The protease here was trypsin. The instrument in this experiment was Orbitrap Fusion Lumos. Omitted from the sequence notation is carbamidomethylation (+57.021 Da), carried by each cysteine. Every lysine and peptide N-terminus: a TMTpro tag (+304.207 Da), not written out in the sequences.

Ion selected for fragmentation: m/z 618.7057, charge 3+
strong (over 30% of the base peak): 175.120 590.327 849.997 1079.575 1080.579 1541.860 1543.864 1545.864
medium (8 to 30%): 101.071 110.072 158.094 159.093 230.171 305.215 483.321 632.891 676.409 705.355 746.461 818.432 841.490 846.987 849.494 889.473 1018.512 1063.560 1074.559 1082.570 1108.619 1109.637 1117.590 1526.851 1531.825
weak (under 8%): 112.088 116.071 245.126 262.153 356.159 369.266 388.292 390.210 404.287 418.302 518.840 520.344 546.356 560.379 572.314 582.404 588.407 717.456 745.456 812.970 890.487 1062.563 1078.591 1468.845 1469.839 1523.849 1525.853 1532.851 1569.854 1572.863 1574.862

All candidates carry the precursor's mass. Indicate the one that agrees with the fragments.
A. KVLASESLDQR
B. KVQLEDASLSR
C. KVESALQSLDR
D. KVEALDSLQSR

Selected: D, KVEALDSLQSR.

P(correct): 99%
Assigned peaks:
590.327,y5+
175.120,y1+
1117.590,y10+
889.473,y8+
632.891,b6++
676.409,b7++
1018.512,y9+
305.215,cleaved tag
483.321,b3++
101.071,imm(Q)
705.355,y6+
158.094,y1-NH3+
818.432,y7+
112.088,imm(R-NH3)
369.266,b1++
572.314,y5-H2O+
390.210,y3+
518.840,b4++
262.153,y2+
245.126,y2-NH3+